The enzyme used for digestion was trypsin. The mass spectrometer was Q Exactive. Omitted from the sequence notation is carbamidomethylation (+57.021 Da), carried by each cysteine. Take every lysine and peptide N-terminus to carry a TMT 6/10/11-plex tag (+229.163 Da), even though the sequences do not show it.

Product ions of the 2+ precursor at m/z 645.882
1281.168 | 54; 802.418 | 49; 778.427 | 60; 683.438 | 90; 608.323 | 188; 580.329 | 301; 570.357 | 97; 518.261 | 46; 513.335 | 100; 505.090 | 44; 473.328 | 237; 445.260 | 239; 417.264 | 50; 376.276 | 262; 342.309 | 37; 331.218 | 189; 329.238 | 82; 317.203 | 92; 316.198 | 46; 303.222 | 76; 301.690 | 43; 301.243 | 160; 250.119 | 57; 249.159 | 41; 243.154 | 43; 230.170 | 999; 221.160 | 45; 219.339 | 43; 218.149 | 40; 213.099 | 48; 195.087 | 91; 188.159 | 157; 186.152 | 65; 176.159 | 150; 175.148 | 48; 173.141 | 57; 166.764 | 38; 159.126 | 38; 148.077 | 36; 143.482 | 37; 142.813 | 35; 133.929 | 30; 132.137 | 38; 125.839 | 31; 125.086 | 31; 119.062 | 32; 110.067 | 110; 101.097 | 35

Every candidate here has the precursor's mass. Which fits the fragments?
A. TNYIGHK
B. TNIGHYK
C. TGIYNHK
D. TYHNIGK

Option A. Matched b and y ion counts: 8 for A, 3 for B, 4 for C and 2 for D.

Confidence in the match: confident, 99%
Peak assignments: {"tag ion": 230.170, "a(1)": 303.222, "b(1)": 331.218, "y(1)": 376.276, "a(2)": 417.264, "b(2)": 445.260, "y(2)": 513.335, "y(3)": 570.357, "a(3)": 580.329, "b(3)": 608.323, "y(4)": 683.438, "b(5)": 778.427}